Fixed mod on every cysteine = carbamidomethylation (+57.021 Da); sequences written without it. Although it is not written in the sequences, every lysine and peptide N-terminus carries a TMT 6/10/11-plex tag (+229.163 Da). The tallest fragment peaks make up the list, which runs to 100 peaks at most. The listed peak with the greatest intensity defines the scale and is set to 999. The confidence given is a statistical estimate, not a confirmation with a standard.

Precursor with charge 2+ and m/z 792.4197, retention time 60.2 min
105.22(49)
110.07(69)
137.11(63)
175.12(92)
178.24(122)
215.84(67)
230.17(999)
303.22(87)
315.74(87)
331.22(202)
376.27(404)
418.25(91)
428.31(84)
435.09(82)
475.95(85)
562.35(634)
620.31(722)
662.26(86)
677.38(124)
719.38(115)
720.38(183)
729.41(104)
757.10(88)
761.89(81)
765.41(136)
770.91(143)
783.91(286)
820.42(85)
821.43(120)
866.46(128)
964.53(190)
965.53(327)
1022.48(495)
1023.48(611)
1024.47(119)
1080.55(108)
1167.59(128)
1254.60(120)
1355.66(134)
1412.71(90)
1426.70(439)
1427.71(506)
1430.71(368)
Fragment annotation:
ion	m/z
whole tag	230.17
a1	303.22
b1	331.22
y1	376.27
b2	418.25
y2	562.35
b4	620.31
y3	677.38
b5	719.38
b6	820.42
y6	964.53
b8	1022.48
b8 13C	1023.48
Proposed peptide: TSSDVTSDWK
Probability correct: 0.99
Monoisotopic mass: 1582.8244 Da
Taxon: Felis catus
Precursor neutral mass: 1582.825 Da
Order not shown by the fragments: S3-D4

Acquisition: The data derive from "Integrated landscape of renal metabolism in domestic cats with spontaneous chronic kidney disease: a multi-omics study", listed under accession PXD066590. Source species: Felis catus. Experimental condition: material: kidney cortex. Peptides were produced with trypsin as the protease. The instrument in this experiment was Orbitrap Fusion Lumos.